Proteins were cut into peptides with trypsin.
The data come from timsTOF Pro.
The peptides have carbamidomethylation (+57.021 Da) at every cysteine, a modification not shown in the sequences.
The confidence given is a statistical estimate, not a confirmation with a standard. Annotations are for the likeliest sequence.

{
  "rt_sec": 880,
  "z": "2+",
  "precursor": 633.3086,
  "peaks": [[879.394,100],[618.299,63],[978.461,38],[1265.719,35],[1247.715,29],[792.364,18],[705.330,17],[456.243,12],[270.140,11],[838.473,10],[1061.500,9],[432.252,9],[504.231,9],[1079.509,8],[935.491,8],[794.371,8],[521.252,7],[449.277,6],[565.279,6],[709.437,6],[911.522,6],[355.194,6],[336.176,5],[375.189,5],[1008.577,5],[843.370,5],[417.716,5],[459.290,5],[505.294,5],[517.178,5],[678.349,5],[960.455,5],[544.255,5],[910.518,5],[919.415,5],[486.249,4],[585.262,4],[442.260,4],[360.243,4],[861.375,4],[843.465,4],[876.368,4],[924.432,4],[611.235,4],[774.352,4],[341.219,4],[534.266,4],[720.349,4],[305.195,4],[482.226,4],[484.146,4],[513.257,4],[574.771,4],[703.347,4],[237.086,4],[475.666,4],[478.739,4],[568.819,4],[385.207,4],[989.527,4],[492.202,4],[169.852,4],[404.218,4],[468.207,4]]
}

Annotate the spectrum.
456.243 -> b5-H2O | 521.252 -> y4 | 574.771 -> y11-H2O++ | 618.299 -> y5 | 705.330 -> y6 | 774.352 -> y7-H2O | 792.364 -> y7 | 879.394 -> y8 | 960.455 -> y9-H2O | 978.461 -> y9 | 1061.500 -> y10-H2O | 1079.509 -> y10

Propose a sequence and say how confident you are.
VSTVSSSPSCVR (prob. 99%)
Probable second peptide in the scan: EKVAEHIQALK, charge 2, m/z 633.36; its peaks: 459.290 -> y4 | 838.473 -> y7 | 935.491 -> b8 | 1008.577 -> y9